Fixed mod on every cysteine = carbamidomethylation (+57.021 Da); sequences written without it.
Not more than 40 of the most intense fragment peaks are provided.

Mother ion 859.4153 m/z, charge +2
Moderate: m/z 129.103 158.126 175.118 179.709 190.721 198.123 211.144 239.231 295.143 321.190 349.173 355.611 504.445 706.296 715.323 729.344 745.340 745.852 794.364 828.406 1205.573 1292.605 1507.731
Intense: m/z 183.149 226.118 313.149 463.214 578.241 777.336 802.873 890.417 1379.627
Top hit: LPQSSSEVIAQDNSDK (0.99)
Modified residues: none | Formula: C70H116N20O30 | Monoisotopic mass: 1716.8166 Da | Matched intensity: 88% | Order not shown by the fragments: S6-E7, S14-K16
Peak identities: 129.103 -> y1-H2O, 183.149 -> a2, 198.123 -> int(PQ-CO), 211.144 -> b2, 226.118 -> int(PQ), 313.149 -> int(PQS), 321.190 -> b3-H2O, 349.173 -> y3, 463.214 -> y4, 578.241 -> y5, 706.296 -> y6, 729.344 -> b7, 745.340 -> y14-H2O²⁺, 777.336 -> y7, 794.364 -> y15-NH3²⁺, 802.873 -> y15²⁺, 828.406 -> b8, 890.417 -> y8, 1205.573 -> y11, 1292.605 -> y12, 1379.627 -> y13

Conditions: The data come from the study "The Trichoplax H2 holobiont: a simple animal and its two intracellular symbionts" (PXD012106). Sampled organism(s): Trichoplax sp. H2. Experimental condition: material: whole animals. enzyme=trypsin. Instrument: Q Exactive (fragmentation by HCD).